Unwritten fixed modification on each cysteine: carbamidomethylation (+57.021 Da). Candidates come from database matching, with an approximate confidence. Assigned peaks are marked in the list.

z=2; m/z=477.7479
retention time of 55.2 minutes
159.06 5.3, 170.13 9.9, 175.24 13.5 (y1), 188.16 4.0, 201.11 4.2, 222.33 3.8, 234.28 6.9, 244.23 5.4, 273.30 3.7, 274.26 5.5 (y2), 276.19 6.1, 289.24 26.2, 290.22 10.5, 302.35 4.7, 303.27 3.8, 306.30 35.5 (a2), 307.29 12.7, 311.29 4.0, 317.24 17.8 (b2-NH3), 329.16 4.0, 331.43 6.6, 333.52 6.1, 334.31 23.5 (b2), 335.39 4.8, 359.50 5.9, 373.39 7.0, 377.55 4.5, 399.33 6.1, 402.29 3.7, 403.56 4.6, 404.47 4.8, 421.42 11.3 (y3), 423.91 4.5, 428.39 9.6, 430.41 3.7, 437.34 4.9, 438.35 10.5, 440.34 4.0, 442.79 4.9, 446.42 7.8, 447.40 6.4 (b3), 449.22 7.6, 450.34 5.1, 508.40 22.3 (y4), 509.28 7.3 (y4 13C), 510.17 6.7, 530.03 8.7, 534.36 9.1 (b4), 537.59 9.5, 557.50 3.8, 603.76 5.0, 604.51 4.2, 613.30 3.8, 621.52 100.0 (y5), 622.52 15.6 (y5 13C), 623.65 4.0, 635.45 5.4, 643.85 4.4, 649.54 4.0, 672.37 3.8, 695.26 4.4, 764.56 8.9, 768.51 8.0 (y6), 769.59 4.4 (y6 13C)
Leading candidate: WFLSM(ox)VR
Match probability: 99%
Mods: oxidation on M5; Formula: C45H67N11O10S; Backbone bonds with an ion: 6 of 6; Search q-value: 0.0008; Order not shown by the fragments: none

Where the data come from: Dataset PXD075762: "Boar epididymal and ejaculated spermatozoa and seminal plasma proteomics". The sample material stems from Sus scrofa domesticus. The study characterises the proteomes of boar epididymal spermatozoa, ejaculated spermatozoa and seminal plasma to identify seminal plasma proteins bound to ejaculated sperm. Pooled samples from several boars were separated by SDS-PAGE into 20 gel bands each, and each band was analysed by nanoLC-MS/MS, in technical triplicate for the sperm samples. Sample details: strain: Pietrain; material: epididymal spermatozoa; health: mature fertile; fraction: gel band 19; extract: SDS extraction, SDS-PAGE in-gel tryptic digest. For digestion, trypsin was used. Precursors were fragmented using CID; instrument: LTQ Orbitrap Velos. Fragment masses are of low resolution, good to about 0.5 m/z.